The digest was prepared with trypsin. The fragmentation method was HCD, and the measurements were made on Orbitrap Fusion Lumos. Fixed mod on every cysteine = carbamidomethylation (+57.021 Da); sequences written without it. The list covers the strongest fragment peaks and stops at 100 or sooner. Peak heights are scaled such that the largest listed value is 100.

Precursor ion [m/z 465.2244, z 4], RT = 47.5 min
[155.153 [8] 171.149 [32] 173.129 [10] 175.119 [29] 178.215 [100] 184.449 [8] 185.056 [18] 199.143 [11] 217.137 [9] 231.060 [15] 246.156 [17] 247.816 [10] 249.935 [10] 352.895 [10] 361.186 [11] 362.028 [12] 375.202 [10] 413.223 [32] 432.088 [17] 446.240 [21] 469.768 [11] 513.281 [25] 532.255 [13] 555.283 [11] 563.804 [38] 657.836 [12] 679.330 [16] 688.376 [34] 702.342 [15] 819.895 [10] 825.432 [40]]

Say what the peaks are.
175.119 [y1 +R] | 375.202 [y3 +AE] | 446.240 [y4 +A] | 688.376 [y5 +K(gg)] | 825.432 [y6 +H] | 413.223 [y6²⁺] | 469.768 [y7²⁺ +L] | 513.281 [y8²⁺ +S] | 563.804 [y9²⁺ +T] | 657.836 [y11²⁺ +GM] | 199.143 [b2 +VV] | 555.283 [y9-NH3²⁺] | 171.149 [a2] | 231.060 [int. DD]

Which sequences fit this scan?
VVDDDGMTSLHK(gg)AAER - firm

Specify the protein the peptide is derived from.
Ankyrin repeat domain-containing protein 39 (ANKRD39, Q53RE8), residues 125 to 140.

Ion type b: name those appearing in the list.
b2.